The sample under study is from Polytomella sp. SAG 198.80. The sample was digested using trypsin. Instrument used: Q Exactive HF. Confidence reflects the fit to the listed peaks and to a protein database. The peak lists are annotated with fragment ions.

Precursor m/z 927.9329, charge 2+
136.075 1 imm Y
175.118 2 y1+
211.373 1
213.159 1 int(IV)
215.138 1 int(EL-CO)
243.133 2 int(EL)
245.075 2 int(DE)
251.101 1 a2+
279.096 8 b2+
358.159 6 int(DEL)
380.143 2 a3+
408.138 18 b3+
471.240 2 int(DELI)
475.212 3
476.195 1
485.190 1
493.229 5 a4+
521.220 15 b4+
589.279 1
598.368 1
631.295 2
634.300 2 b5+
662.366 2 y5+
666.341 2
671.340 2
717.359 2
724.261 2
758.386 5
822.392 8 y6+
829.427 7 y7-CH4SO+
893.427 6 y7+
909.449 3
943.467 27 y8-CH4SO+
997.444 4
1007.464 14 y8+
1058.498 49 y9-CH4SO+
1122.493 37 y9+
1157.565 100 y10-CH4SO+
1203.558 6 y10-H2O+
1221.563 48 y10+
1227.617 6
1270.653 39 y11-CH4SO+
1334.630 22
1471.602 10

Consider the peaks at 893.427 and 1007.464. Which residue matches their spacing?
Difference 114.037, in line with asparagine (N) (residue mass 114.043).

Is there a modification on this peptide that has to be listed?
Yes, namely carbamidomethylation on C10 and oxidation on M11.

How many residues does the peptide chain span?
15 residues in total.

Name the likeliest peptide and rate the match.
  YDELIVDNAC[Carbamidomethyl]M[Oxidation]QLVR - confident, 99%

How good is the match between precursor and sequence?
The mass error is -7.5 ppm, as the calculated m/z is 927.9399.

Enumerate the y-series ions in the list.
y1, y5, y6, y7, y8, y9 and y10.

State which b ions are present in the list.
b2, b3, b4 and b5.

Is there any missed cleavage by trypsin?
None.